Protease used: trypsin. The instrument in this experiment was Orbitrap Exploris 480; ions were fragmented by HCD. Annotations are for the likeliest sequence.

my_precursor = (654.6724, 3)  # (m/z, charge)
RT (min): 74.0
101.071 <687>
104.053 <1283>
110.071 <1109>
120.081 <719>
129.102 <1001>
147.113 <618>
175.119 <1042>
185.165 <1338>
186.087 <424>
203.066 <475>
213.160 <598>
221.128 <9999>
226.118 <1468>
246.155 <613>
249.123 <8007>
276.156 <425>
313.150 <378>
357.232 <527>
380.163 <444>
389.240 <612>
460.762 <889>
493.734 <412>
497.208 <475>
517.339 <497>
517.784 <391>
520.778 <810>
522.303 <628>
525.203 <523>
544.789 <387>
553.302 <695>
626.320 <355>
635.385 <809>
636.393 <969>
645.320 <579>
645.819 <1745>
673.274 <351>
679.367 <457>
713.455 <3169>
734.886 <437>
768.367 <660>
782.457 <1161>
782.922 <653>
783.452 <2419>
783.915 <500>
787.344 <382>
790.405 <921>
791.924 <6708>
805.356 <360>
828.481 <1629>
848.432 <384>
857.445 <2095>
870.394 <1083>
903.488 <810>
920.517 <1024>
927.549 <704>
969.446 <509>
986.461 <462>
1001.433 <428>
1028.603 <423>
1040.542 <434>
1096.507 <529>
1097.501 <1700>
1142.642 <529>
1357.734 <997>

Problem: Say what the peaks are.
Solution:
101.071,imm(Q)
104.053,imm(M)
120.081,imm(F)
129.102,y1-H2O
147.113,y1
221.128,a2
226.118,internal PQ
249.123,b2
276.156,y2
313.150,internal PQS
357.232,y6(2+)
380.163,b3
389.240,y3
517.339,y4
679.367,y12(2+)
713.455,y6
734.886,y13-NH3(2+)
782.922,y14-H2O(2+)
791.924,y14(2+)
828.481,y7
848.432,y15-H2O(2+)
857.445,y15(2+)
927.549,y8
1028.603,y9
1142.642,y10
1357.734,y12

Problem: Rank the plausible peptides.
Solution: TFMPQSQNTVDPVKLEK
Assignment confidence: confident, 99%

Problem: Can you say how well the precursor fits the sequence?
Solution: The error is +1.3 ppm, given a calculated m/z of 654.6715.

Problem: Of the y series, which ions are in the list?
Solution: y1, y2, y3, y4, y6, y7, y8, y9, y10, y12, y14 and y15.